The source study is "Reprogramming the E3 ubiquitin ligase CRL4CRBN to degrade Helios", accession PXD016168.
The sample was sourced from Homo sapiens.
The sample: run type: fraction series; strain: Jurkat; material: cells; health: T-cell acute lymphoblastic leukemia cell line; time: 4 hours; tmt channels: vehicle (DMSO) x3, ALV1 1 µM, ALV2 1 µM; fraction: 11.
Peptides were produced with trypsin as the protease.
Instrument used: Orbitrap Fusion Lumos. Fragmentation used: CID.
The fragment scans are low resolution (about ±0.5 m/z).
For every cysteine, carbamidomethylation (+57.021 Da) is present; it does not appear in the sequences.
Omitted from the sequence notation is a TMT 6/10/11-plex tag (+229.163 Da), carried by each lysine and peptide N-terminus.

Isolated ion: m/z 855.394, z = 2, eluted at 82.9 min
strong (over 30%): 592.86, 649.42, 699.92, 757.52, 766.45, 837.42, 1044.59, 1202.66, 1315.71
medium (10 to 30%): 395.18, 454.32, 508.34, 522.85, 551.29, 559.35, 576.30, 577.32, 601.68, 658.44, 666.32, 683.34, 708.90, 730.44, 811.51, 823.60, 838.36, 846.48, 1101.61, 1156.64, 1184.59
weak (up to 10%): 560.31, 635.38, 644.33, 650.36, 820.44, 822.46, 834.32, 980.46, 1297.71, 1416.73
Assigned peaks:
* 395.18 = y3 +TDC
* 508.34 = y4 +L
* 666.32 = y6 +GT
* 980.46 = y8 +QW
* 454.32 = b2 +SH
* 730.44 = b4 +FE
* 1044.59 = b6 +QW
* 522.85 = b6++
* 1101.61 = b7 +G
* 551.29 = b7++
* 1202.66 = b8 +T
* 1315.71 = b9 +L
* 658.44 = b9++
* 1416.73 = b10 +T
* 708.90 = b10++
* 766.45 = b11++ +D
* 834.32 = y7-H2O
* 1184.59 = b8-H2O
* 1297.71 = b9-H2O
* 846.48 = parent-H2O++
What it could be:
1) SHFEQWGTLTDC | 0.99
Calculated mass: 1708.7718 Da; Explained intensity: 56%; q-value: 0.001; Precursor neutral mass: 1708.773 Da; Peptide ends: one end was not made by the enzyme